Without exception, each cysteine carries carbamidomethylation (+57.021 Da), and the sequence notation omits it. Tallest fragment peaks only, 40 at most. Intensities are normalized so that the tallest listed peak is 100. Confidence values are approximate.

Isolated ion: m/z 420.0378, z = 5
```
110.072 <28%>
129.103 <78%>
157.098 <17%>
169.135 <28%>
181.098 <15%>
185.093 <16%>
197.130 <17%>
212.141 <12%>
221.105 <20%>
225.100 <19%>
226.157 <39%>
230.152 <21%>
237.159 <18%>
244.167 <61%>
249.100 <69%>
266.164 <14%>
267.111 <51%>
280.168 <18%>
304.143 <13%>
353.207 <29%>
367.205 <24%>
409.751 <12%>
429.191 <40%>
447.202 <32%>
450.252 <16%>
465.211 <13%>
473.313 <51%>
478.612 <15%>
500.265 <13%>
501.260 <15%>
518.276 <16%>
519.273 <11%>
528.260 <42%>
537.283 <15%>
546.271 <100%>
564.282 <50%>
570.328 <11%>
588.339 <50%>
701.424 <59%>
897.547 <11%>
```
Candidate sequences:
#1 EHPTVVPSHKSPVLDTKPK, 0.99
Modifications: none
Theoretical neutral mass: 2095.1426 Da
Explained intensity: 77%
Backbone bonds with an ion: 9 of 18
From protein: Chloride channel CLIC-like protein 1 (CLCC1, Q96S66)
Organism: Homo sapiens
Order not shown by the fragments: E1-H2, P3-T4, P7-S11, P12-V13, T16-K17, P18-K19
Peak assignments:
110.072,imm(H)
129.103,y_1-H2O
157.098,internal-PS-CO
169.135,internal-VP-CO
185.093,internal-PS
197.130,internal-VP
212.141,internal-TK-H2O
225.100,internal-SH
226.157,y_2-H2O
230.152,internal-TK
237.159,y_4(2+)
244.167,y_2
249.100,b_2-H2O
266.164,internal-HK
267.111,b_2
447.202,b_4-H2O
450.252,internal-PSHK
465.211,b_4
473.313,y_4
478.612,y_13(3+)
537.283,internal-PSHKS
546.271,b_5-H2O
564.282,b_5
570.328,y_5-H2O
588.339,y_5
701.424,y_6
897.547,y_8

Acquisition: Sample species: Homo sapiens. Proteins were digested with trypsin. Fragmentation method: HCD.